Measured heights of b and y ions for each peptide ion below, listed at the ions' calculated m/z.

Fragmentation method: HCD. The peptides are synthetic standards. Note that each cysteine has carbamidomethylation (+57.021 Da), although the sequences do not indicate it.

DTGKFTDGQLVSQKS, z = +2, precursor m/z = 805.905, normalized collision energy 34
106.050 2 y1
217.082 18 b2
234.145 100 y2
274.103 3 b3
362.203 16 y3
449.235 100 y4
475.714 10 b9 2+
532.256 12 b10 2+
548.304 28 y5
549.267 48 b5
650.314 20 b6
661.388 20 y6
669.357 7 y12 2+
689.336 3 b13 2+
697.867 7 y13 2+
748.391 6 y14 2+
765.341 22 b7
822.363 7 b8
846.468 24 y8
950.421 35 b9
961.495 16 y9
1062.543 28 y10
1063.505 24 b10
1162.574 11 b11
1209.611 30 y11
1249.606 3 b12

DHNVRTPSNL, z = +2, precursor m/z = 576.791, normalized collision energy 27
132.102 3 y1
246.145 9 y2
253.093 100 b2
333.177 2 y3
362.180 1 b6 2+
367.136 22 b3
410.707 2 b7 2+
430.230 21 y4
454.223 13 b8 2+
466.204 17 b4
511.244 61 b9 2+
519.278 48 y9 2+
531.277 11 y5
622.306 10 b5
687.378 28 y6
723.353 18 b6
786.447 29 y7
900.490 85 y8
907.438 9 b8
1021.481 4 b9

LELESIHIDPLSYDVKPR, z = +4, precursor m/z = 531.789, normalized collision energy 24
243.134 26 b2
250.171 4 y4 2+
272.172 1 y2
307.685 1 y5 2+
356.218 1 b3
389.216 2 y6 2+
400.267 1 y3
411.721 1 b7 2+
432.732 2 y7 2+
480.593 3 y12 3+
485.261 1 b4
499.335 1 y4
518.288 1 y13 3+
525.777 1 b9 2+
537.801 6 y9 2+
547.298 8 y14 3+
574.303 1 b10 2+
590.312 14 y15 3+
595.314 2 y10 2+
614.362 2 y5
628.007 100 y16 3+
651.856 4 y11 2+
671.021 28 y17 3+
674.361 2 b12 2+
720.386 5 y12 2+
777.425 2 y6
813.406 1 b14 2+
820.444 2 y14 2+
864.457 2 y7
884.965 1 y15 2+

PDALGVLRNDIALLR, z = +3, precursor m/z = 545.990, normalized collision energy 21
213.087 24 b2
284.124 21 b3
397.208 20 b4
472.324 10 y4
526.280 34 b10 2+
591.870 18 y10 2+
618.341 12 b12 2+
620.380 87 y11 2+
676.922 40 y12 2+
712.441 100 y13 2+
769.954 52 y14 2+

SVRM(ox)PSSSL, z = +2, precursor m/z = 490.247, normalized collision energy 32
132.102 74 y1
187.108 19 b2
219.134 100 y2
245.626 24 b4 2+
294.152 11 b5 2+
306.166 9 y3
337.668 30 b6 2+
343.209 22 b3
381.184 5 b7 2+
424.700 9 b8 2+
490.244 76 b4
490.251 76 y5
587.297 7 b5
674.329 64 b6
761.361 71 b7
793.387 34 y7
848.393 55 b8

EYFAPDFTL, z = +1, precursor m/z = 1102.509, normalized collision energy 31
233.150 12 y2
293.113 64 b2
380.218 12 y3
440.182 35 b3
511.219 5 b4
592.298 100 y5
663.335 20 y6
971.415 3 b8

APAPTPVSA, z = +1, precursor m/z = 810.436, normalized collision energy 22
169.097 1 b2
240.134 2 b3
337.187 2 b4
373.208 30 y4
438.235 41 b5
474.256 1 y5
535.287 2 b6
571.309 100 y6
634.356 41 b7
642.346 22 y7
739.398 7 y8

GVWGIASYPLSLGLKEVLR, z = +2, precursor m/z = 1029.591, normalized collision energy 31
157.097 2 b2
175.119 8 y1
288.203 3 y2
343.176 7 b3
387.271 4 y3
400.198 48 b4
513.282 15 b5
516.314 5 y4
584.319 10 b6
612.887 9 y11 2+
644.409 6 y5
671.351 7 b7
694.419 5 y12 2+
737.935 4 y13 2+
773.454 8 y14 2+
814.515 14 y7
829.996 2 y15 2+
834.414 4 b8
858.506 7 y16 2+
927.599 4 y8
951.546 11 y17 2+
1014.631 11 y9
1127.715 4 y10
1224.767 100 y11
1387.831 16 y12
1474.863 23 y13
1545.900 19 y14

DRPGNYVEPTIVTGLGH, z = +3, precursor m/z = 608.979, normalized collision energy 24
156.077 8 y1
213.098 6 y2
242.629 1 y5 2+
272.135 5 b2
292.164 2 y6 2+
326.182 2 y3
348.706 2 y7 2+
352.162 17 b6 2+
383.204 16 y4
399.229 1 y8 2+
401.696 25 b7 2+
447.756 100 y9 2+
466.217 24 b8 2+
484.251 31 y5
512.277 5 y10 2+
514.743 3 b9 2+
540.253 11 b5
565.267 6 b10 2+
583.320 40 y6
621.809 6 b11 2+
671.344 4 b12 2+
696.404 15 y7
703.316 49 b6
721.867 3 b13 2+
777.402 1 y15 2+
797.452 8 y8
802.384 33 b7
894.504 61 y9
931.427 63 b8
1023.547 13 y10
1129.527 4 b10
1242.611 3 b11

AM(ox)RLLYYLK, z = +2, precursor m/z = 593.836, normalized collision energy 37
147.113 100 y1
219.080 1 b2
244.636 1 b4 2+
260.197 50 y2
301.178 4 b5 2+
375.181 7 b3
382.710 4 b6 2+
423.260 13 y3
464.241 1 b7 2+
484.800 1 y7 2+
488.265 6 b4
558.318 1 y8 2+
586.324 8 y4
601.349 31 b5
699.408 6 y5
764.412 63 b6
812.492 3 y6
927.476 34 b7
968.593 1 y7
1040.560 4 b8